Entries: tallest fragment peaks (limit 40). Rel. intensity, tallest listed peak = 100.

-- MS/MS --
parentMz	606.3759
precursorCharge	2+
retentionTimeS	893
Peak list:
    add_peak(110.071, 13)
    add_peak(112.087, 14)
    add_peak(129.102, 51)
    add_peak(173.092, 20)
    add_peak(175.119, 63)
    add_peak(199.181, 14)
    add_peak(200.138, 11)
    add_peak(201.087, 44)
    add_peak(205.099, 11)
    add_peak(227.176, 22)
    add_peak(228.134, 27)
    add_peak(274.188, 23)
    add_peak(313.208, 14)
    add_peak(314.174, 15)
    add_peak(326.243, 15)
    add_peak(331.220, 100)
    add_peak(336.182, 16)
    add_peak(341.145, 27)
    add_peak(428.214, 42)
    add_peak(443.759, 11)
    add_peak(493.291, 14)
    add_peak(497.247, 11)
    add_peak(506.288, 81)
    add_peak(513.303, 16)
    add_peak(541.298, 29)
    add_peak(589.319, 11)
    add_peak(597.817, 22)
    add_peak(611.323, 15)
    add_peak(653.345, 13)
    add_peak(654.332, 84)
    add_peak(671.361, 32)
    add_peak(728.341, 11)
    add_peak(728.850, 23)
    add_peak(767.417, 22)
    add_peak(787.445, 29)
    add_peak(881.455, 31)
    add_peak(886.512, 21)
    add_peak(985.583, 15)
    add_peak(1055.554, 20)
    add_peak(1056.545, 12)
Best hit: LLVVTQKTPGR
Certainty: fairly confident, 90%
Alternative assignments: none in contention
Modified residues: none; Elemental formula: C54H98N16O15; Intensity explained: 20%; Bonds covered: 4 of 10; Protein: TPR repeat-containing protein (Amuc_1776, B2UMN8); Residues: 745-755; Precursor neutral mass: 1210.737 Da; Order taken from the database: T5-G10
Fragment ions:
112.09 → imm R-NH3
175.12 → y1+
199.18 → a2+
227.18 → b2+
326.24 → b3+
443.76 → y8++
493.29 → y9++
787.45 → y7+
886.51 → y8+
985.58 → y9+
Likely also present: AELNLPQDRR/2 at m/z 606.33, with b2+ 201.09, b3+ 314.17, y2+ 331.22, b4+ 428.21, b5+ 541.30, y5+ 671.36

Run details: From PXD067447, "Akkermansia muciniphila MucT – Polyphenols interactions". The biological material was derived from Akkermansia muciniphila ATCC BAA-835. Sample conditions: strain: MucT (ATCC BAA-835); material: cells; medium: basal medium; treatment: vehicle control; time: 21 h. Digestion was done with trypsin. Spectra from Orbitrap Exploris 480, fragmentation method HCD.